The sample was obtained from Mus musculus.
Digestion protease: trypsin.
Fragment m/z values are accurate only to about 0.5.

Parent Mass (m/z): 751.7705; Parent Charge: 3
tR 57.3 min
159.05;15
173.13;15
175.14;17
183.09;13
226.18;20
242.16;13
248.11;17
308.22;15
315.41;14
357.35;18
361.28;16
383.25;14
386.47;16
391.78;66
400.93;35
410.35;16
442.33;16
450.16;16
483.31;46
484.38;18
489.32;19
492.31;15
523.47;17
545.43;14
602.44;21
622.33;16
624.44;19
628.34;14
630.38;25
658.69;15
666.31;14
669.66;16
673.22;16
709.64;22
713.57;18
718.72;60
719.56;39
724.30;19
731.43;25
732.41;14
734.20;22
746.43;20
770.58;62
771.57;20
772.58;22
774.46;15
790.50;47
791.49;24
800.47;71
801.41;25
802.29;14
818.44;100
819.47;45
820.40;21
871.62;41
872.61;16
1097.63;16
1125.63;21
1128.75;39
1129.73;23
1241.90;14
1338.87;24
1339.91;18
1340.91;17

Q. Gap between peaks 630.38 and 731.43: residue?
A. The spacing comes out at 101.05. That corresponds to threonine (T), residue mass 101.05.

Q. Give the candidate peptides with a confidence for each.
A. RSPAAFTSPPIGTVTPALKLTK
ID confidence: near certain

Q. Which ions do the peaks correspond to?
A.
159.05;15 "?"
173.13;15 "?"
175.14;17 "?"
183.09;13 "?"
226.18;20 "b2-H2O"
242.16;13 "b5²⁺"
248.11;17 "y2"
308.22;15 "?"
315.41;14 "?"
357.35;18 "?"
361.28;16 "y3"
383.25;14 "?"
386.47;16 "?"
391.78;66 "?"
400.93;35 "?"
410.35;16 "?"
442.33;16 "?"
450.16;16 "?"
483.31;46 "b5"
484.38;18 "b5 isotope"
489.32;19 "y4"
492.31;15 "?"
523.47;17 "?"
545.43;14 "?"
602.44;21 "y5"
622.33;16 "?"
624.44;19 "?"
628.34;14 "?"
630.38;25 "b6"
658.69;15 "?"
666.31;14 "?"
669.66;16 "?"
673.22;16 "?"
709.64;22 "y14-H2O²⁺"
713.57;18 "?"
718.72;60 "y14²⁺"
719.56;39 "?"
724.30;19 "?"
731.43;25 "b7"
732.41;14 "b7 isotope"
734.20;22 "?"
746.43;20 "?"
770.58;62 "y7"
771.57;20 "y7 isotope"
772.58;22 "?"
774.46;15 "?"
790.50;47 "a8 or b16²⁺"
791.49;24 "?"
800.47;71 "b8-H2O"
801.41;25 "?"
802.29;14 "?"
818.44;100 "b8"
819.47;45 "b8 isotope"
820.40;21 "?"
871.62;41 "y8"
872.61;16 "y8 isotope"
1097.63;16 "?"
1125.63;21 "b11"
1128.75;39 "y11"
1129.73;23 "y11 isotope"
1241.90;14 "y12"
1338.87;24 "y13"
1339.91;18 "y13 isotope"
1340.91;17 "?"

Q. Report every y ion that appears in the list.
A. y2, y3, y4, y5, y7, y8, y11, y12, y13 and y14.

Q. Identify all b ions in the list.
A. b5, b6, b7, b8 and b11.

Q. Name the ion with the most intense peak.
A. m/z 818.44 represents b8, namely the first 8 residues (RSPAAFTS), charge 1+.

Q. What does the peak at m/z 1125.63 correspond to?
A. For m/z 1125.63, the assignment is b11: the first 11 residues (RSPAAFTSPPI), charge 1+.